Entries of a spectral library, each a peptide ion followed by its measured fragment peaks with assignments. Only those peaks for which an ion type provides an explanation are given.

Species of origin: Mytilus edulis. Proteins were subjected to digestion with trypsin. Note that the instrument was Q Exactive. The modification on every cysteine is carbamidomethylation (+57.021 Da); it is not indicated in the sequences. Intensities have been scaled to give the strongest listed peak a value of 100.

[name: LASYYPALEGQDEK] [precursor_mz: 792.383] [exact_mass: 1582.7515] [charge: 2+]
129.102   8% y1-18
136.075   34% imm Y
157.133   7% a2
169.096   9% int PA
185.128   18% b2
223.106   13% int SY-28
251.101   9% int SY
254.149   12% b3-18
272.158   13% b3
282.180   5% int PAL
299.137   6% int YY-28
327.130   6% int YY
411.221   6% int PALE
414.163   7% int SYY
417.210   8% b4-18
576.260   22% y5
705.302   14% y6
818.384   15% y7
889.421   13% y8
968.464   6% y9-18
986.475   100% y9
1149.535   17% y10
1312.600   6% y11
Assignment confidence: 99%